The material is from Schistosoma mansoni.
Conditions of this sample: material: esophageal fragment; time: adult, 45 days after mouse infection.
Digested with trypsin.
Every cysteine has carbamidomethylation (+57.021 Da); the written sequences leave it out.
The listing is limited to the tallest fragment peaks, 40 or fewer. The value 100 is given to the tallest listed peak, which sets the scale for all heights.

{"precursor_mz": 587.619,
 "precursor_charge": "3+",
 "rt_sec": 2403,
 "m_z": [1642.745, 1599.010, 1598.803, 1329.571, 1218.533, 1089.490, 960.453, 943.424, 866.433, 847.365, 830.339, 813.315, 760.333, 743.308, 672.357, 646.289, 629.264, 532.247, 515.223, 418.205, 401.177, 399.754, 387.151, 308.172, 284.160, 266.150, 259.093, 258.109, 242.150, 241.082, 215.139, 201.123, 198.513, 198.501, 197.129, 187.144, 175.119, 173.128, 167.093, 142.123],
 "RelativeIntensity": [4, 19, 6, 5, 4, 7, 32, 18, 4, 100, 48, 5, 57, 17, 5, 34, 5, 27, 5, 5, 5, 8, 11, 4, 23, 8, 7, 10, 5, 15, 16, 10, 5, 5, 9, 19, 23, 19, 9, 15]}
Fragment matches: y1 +R 175.119; y3 +NE 418.205; y4 +N 532.247; y5 +N 646.289; y6 +N 760.333; y7 +S 847.365; y8 +L 960.453; y9 +E 1089.490; y10 +E 1218.533; b2 +IT 215.139; b6 672.357; y3-NH3 401.177; y4-NH3 515.223; y5-NH3 629.264; y6-NH3 743.308; y7-NH3 830.339; y8-NH3 943.424; y11-NH3 1329.571; b2-H2O 197.129; b3-H2O 284.160; a2 187.144; internal SI-CO 173.128; internal SI 201.123; internal EE-H2O 241.082; internal IQ 242.150; internal QE 258.109; internal EE 259.093; internal QEE 387.151
Peptide call: ITSIQEELSNNNNER
ID confidence: confident
Calculated monoisotopic mass: 1759.8337 Da | Bond coverage: 10 of 14 | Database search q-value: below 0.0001 | Neutral mass: 1759.835 Da